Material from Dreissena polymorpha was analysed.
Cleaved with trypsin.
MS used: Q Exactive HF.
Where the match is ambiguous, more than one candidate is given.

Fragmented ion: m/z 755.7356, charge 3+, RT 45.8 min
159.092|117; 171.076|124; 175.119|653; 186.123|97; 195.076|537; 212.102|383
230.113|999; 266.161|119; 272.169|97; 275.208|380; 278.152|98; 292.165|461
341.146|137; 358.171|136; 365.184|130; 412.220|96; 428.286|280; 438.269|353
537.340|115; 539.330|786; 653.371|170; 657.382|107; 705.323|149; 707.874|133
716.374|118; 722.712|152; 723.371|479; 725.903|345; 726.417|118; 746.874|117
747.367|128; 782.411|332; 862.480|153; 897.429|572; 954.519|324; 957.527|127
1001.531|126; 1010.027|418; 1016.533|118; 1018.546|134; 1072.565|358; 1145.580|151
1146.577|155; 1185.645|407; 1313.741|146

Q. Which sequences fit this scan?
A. TQQTNIEHKLDTFTAVYKK
Assignment confidence: 0.99

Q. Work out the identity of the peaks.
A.
275.208 → y2 +KK
438.269 → y3 +Y
537.340 → y4 +V
957.527 → y8
1072.565 → y9 +D
1185.645 → y10 +L
1313.741 → y11 +K
657.382 → y11^2
725.903 → y12^2 +H
954.519 → y16^2
1018.546 → y17^2 +Q
230.113 → b2 +TQ
358.171 → b3 +Q
1010.027 → y17-NH3^2
212.102 → b2-H2O
341.146 → b3-NH3
266.161 → internal HK
292.165 → internal YK

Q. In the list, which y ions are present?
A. y2, y3, y4, y8, y9, y10, y11, y12, y16 and y17.